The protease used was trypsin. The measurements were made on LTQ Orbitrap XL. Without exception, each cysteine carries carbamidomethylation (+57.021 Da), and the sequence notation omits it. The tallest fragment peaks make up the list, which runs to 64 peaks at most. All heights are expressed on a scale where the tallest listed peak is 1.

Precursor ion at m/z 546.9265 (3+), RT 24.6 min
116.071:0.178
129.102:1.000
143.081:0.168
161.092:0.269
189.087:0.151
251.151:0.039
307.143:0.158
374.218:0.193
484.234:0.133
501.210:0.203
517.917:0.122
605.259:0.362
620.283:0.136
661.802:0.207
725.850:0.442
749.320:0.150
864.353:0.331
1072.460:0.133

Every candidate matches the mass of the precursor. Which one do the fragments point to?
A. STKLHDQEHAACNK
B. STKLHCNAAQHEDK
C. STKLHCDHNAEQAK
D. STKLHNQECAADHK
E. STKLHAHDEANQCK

E
Matched b and y ions: 5 for A, 5 for B, 5 for C, 5 for D and 10 for E.

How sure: 0.99
Ions assigned: y1-H2O = 129.102, a2 = 161.092, b2 = 189.087, int(LH) = 251.151, y2 = 307.143, y12^3 = 484.234, y8^2 = 501.210, y13^3 = 517.917, y10^2 = 605.259, y5 = 620.283, y11^2 = 661.802, y12^2 = 725.850, y6 = 749.320, y7 = 864.353, y9 = 1072.460